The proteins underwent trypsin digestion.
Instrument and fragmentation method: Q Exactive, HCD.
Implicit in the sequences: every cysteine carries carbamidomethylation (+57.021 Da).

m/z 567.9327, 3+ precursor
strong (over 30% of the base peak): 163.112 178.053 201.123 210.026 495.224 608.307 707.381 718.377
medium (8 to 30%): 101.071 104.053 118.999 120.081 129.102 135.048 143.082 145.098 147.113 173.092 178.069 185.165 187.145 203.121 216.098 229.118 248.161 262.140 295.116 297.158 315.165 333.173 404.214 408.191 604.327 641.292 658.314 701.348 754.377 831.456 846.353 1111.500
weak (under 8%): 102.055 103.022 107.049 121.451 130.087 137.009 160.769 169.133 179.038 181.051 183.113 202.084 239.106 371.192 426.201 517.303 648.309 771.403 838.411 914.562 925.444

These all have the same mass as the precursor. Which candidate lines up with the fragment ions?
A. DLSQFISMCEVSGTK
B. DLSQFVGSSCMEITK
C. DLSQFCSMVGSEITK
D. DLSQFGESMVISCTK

Answer D: DLSQFGESMVISCTK. Series b and y, matched ions: 4 for A, 4 for B, 4 for C and 11 for D.

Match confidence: 99%
Explained peaks:
y5 608.307
y4 495.224
a2 201.123
y6 707.381
y3 408.191
M immonium 104.053
F immonium 120.081
b2 229.118
y2 248.161
internal-SQ 216.098
y1-H2O 129.102
b8-H2O 846.353
y1 147.113
y10 1111.500
Q immonium 101.071
E immonium 102.055
b4-H2O 426.201
y4-H2O²⁺ 239.106
y1-NH3 130.087
y7 838.411
b6 648.309
y8 925.444